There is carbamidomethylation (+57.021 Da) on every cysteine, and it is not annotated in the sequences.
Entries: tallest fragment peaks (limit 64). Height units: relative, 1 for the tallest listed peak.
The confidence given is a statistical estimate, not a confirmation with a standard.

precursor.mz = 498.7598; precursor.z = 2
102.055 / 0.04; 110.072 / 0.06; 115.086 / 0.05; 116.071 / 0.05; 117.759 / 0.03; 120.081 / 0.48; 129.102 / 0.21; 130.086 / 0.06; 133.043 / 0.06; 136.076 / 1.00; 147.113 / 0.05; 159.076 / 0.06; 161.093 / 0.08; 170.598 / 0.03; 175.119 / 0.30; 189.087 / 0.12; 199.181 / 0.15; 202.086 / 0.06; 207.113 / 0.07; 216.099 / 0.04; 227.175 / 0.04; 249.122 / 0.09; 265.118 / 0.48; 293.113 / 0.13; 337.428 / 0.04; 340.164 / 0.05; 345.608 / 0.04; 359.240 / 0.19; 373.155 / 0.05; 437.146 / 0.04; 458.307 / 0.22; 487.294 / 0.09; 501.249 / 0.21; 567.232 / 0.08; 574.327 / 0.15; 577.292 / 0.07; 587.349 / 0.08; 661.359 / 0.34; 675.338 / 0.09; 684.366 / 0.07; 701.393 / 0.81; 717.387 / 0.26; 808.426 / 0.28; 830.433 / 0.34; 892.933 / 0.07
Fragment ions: 120.081 -> F immonium, 161.093 -> a(2), 175.119 -> y(1), 189.087 -> b(2), 487.294 -> y(4), 574.327 -> y(5), 661.359 -> y(6), 808.426 -> y(7)
Top candidate: TSFSSAQLR
Certainty: almost certain
Runners-up: none close
Elemental formula: C42H69N13O15 | Monoisotopic mass: 995.5036 Da | Precursor mass error: +1.4 ppm | Intensity explained: 25% | Bonds covered: 5 of 8 | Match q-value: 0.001 | Neutral mass: 995.505 Da
Another precursor seems to contribute: YENEVALR/2 at m/z 497.25, with 293.113 -> b(2), 359.240 -> y(3), 458.307 -> y(4), 587.349 -> y(5), 701.393 -> y(6), 830.433 -> y(7)

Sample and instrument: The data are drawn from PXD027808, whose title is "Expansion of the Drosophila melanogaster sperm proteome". Sample organism: Drosophila melanogaster. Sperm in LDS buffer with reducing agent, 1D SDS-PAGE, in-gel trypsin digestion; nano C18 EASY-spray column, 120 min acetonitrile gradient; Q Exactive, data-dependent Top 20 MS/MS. The sample: strain: w1118; material: sperm from seminal vesicles; time: 7 days old; medium: cornmeal medium. Cleavage enzyme: trypsin. Data were collected on Q Exactive.